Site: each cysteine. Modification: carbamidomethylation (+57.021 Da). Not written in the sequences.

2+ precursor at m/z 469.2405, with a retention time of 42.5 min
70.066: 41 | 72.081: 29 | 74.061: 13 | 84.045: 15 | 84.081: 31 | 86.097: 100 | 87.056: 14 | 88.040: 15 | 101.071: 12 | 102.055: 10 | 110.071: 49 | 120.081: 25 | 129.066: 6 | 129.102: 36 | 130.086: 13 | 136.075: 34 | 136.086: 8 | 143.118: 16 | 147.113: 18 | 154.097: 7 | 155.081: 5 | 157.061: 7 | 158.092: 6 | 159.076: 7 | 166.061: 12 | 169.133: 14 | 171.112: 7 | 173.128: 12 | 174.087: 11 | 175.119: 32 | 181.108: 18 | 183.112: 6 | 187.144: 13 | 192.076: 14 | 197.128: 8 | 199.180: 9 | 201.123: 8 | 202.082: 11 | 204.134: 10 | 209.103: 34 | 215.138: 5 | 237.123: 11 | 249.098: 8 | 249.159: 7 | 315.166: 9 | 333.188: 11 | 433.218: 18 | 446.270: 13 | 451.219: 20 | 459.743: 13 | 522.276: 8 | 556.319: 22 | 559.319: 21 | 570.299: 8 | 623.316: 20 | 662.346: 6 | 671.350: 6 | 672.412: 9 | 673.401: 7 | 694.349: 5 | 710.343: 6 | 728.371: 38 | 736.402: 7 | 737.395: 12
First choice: AHGFTFTR via the M+1 peak (80%); NSLTSM(ox)LR (15%)
The evidence is split between these peptides.
Precursor neutral mass: 936.466 Da (M+1 peak)
What each peak is (top candidate): 175.119: y(1) +R, 671.350: y(5), 728.371: y(6) +G, 433.218: y(7)++ +H, 209.103: b(2) +AH, 158.092: y(1)-NH3, 181.108: a(2), 74.061: imm. T, 110.071: imm. H, 120.081: imm. F

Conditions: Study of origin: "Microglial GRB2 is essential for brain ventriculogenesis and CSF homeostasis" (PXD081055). The sample analysed here came from Mus musculus. Recorded for this sample: material: whole brain; genotype: wild type (Grb2 fl/fl control). Cleavage enzyme: trypsin. Which instrument and fragmentation? Q Exactive Plus and HCD.